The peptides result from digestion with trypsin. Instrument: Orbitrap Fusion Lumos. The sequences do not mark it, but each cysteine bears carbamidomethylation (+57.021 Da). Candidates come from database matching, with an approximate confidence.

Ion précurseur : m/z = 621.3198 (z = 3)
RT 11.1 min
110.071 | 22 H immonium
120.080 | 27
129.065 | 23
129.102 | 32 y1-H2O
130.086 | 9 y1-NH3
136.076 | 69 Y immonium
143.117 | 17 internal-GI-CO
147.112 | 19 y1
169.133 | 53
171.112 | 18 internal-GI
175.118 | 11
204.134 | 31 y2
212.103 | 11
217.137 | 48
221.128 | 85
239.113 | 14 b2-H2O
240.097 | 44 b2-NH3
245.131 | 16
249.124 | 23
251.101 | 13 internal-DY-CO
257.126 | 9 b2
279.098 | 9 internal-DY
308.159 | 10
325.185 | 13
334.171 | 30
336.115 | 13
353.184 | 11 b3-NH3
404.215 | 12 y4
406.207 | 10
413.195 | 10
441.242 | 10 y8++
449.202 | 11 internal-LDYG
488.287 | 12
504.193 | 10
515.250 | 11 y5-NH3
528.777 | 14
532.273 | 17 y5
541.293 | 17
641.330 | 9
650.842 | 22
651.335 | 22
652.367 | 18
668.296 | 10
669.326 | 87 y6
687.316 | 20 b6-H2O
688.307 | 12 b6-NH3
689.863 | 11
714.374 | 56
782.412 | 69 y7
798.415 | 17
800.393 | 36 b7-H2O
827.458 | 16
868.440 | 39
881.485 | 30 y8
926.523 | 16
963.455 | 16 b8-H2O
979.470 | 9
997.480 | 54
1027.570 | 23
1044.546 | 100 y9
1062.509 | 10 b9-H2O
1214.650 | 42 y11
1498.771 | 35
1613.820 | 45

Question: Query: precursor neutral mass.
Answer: A neutral mass of 1860.938 Da follows from (m/z − 1.00728) × 3.

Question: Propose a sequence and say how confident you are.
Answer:
1) QQLDYGIYVIHQAEGK (firm)

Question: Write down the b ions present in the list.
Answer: b2.

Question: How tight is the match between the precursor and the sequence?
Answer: m/z calculated: 621.3196. Resulting error: +0.3 ppm.

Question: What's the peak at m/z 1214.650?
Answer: Ion: y11. m/z: 1214.650. Corresponds to the last 11 residues (GIYVIHQAEGK), charge 1+.

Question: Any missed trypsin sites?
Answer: None were missed.